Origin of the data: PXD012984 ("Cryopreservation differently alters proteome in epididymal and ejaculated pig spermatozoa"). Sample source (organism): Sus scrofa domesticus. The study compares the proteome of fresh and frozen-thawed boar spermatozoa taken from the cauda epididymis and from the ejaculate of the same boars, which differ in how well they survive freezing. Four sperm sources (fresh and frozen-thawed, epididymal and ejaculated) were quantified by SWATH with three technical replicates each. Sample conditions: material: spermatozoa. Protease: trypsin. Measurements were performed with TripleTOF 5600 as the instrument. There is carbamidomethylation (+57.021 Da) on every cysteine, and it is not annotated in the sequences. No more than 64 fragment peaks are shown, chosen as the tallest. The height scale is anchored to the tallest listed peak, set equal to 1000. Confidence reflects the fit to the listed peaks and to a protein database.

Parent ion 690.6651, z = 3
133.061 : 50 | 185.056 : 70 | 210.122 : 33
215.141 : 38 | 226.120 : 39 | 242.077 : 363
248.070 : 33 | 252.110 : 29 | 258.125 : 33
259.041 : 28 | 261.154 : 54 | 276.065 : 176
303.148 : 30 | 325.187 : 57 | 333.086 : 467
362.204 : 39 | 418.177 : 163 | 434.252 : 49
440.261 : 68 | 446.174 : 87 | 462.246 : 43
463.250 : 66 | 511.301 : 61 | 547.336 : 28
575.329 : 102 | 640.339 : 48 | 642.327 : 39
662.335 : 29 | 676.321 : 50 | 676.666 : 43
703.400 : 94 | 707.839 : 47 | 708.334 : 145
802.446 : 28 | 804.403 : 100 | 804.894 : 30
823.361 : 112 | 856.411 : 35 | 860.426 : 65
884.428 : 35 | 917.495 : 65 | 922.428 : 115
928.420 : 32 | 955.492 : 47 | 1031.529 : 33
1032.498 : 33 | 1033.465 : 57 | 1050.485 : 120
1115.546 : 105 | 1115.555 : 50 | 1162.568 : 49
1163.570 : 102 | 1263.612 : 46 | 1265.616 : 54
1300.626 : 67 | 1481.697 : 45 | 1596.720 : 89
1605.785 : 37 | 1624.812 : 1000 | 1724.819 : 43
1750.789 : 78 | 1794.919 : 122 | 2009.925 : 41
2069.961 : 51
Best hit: DCGIPLNHLQVDGGMTTNK (99%)
Chemical formula: C85H140N26O30S2 | Precursor mass error: +3.1 ppm | Share of listed intensity explained: 60% | Bond coverage: 13 of 18 | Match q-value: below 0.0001 | Measured neutral mass: 2068.973 Da | Stretches of unproven order: D1-C2, P5-L6, G13-M15, N18-K19
Peak assignments:
133.061 : 50 (unknown) | 185.056 : 70 (unknown) | 210.122 : 33 (unknown)
215.141 : 38 (unknown) | 226.120 : 39 (unknown) | 242.077 : 363 (unknown)
248.070 : 33 (a2) | 252.110 : 29 (internal-NH) | 258.125 : 33 (unknown)
259.041 : 28 (unknown) | 261.154 : 54 (y2) | 276.065 : 176 (b2)
303.148 : 30 (unknown) | 325.187 : 57 (internal-PLN) | 333.086 : 467 (b3)
362.204 : 39 (y3) | 418.177 : 163 (a4) | 434.252 : 49 (unknown)
440.261 : 68 (unknown) | 446.174 : 87 (b4) | 462.246 : 43 (internal-PLNH)
463.250 : 66 (y4) | 511.301 : 61 (unknown) | 547.336 : 28 (unknown)
575.329 : 102 (internal-PLNHL) | 640.339 : 48 (unknown) | 642.327 : 39 (unknown)
662.335 : 29 (unknown) | 676.321 : 50 (unknown) | 676.666 : 43 (unknown)
703.400 : 94 (unknown) | 707.839 : 47 (y13(2+)) | 708.334 : 145 (y7)
802.446 : 28 (unknown) | 804.403 : 100 (y15-NH3(2+)) | 804.894 : 30 (unknown)
823.361 : 112 (y8) | 856.411 : 35 (unknown) | 860.426 : 65 (unknown)
884.428 : 35 (unknown) | 917.495 : 65 (unknown) | 922.428 : 115 (y9)
928.420 : 32 (unknown) | 955.492 : 47 (unknown) | 1031.529 : 33 (unknown)
1032.498 : 33 (unknown) | 1033.465 : 57 (y10-NH3) | 1050.485 : 120 (y10)
1115.546 : 105 (unknown) | 1115.555 : 50 (unknown) | 1162.568 : 49 (unknown)
1163.570 : 102 (y11) | 1263.612 : 46 (unknown) | 1265.616 : 54 (unknown)
1300.626 : 67 (y12) | 1481.697 : 45 (unknown) | 1596.720 : 89 (unknown)
1605.785 : 37 (unknown) | 1624.812 : 1000 (y15) | 1724.819 : 43 (unknown)
1750.789 : 78 (unknown) | 1794.919 : 122 (y17) | 2009.925 : 41 (unknown)
2069.961 : 51 (prec)